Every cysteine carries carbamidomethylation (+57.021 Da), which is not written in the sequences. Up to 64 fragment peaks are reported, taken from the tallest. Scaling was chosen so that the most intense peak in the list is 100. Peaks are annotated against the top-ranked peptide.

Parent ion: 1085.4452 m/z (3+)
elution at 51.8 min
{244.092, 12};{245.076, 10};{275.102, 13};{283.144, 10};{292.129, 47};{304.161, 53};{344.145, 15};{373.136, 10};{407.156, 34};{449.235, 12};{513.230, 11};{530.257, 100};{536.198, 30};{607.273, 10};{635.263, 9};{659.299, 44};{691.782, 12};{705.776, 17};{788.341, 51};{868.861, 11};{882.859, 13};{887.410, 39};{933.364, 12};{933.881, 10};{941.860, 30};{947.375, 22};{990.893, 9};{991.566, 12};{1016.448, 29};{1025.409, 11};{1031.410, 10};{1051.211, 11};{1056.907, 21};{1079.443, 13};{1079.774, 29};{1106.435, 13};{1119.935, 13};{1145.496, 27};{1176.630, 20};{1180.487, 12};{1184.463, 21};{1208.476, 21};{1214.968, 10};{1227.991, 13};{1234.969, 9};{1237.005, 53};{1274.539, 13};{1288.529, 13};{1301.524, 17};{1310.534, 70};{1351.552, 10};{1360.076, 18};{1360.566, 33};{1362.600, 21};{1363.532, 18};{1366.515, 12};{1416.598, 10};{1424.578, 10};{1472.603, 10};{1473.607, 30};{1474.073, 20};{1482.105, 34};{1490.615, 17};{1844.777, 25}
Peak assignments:
304.161	y_2
530.257	y_4
659.299	y_5
788.341	y_6
887.410	y_7
1016.448	y_8
1145.496	y_9
1274.539	y_10
1490.615	y_12
1844.777	y_15
1056.907	y_17^2+
1106.435	y_18^2+
1208.476	y_20^2+
1237.005	y_21^2+
1310.534	y_22^2+
1360.076	y_23^2+
1424.578	y_24^2+
1482.105	y_25^2+
292.129	b_2
407.156	b_3
536.198	b_4
635.263	b_5
513.230	y_4-NH3
1472.603	y_12-H2O
1227.991	y_21-H2O^2+
1301.524	y_22-H2O^2+
1351.552	y_23-NH3^2+
275.102	b_2-NH3
607.273	a_5
1079.443	parent-H2O^3+
1079.774	parent-NH3^3+
244.092	internal-QD
245.076	internal-DE
344.145	internal-DEV
373.136	internal-QDE
Candidate: YQDEVFGGFVTEPQEESEEEVEEPEER and a calcium ion in place of two protons (+37.947 Da), position not fixed by the fragments (90%)
Protein: Ras GTPase-activating protein-binding protein 1 (G3BP1, Q13283); Species: Homo sapiens; Neutral mass: 3253.314 Da

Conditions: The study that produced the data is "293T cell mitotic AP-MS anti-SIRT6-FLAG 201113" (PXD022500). The sample was sourced from Homo sapiens. Recorded for this sample: strain: HEK293T; material: cells; treatment: paclitaxel (mitotic arrest); time: mitosis; medium: DMEM with 10% fetal bovine serum; extract: anti-FLAG immunoprecipitation, in-gel digest. enzyme=trypsin. Spectra were acquired by HCD fragmentation; the instrument was Q Exactive HF.